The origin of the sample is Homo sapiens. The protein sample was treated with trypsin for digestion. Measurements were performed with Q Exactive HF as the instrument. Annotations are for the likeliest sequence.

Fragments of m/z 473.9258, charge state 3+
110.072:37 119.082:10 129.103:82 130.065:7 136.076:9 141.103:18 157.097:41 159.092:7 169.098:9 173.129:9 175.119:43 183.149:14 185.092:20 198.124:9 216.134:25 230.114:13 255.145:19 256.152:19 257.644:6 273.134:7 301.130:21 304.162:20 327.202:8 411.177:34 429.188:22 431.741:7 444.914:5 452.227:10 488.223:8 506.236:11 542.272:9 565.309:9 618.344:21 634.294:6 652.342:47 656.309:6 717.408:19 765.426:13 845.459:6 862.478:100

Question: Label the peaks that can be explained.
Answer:
ion	m/z
y7	862.48
y5	652.34
y1	175.12
a2	157.10
internal-SK	216.13
y11++	618.34
b2	185.09
internal-PA-CO	141.10
y6	765.43
y3	452.23
y4	565.31
immonium Y	136.08
internal-PA	169.10
internal-SK-H2O	198.12
y7++	431.74
y7-NH3	845.46
y12+++	444.91

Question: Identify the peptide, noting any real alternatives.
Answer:
- SPASSKPISINYR - 99%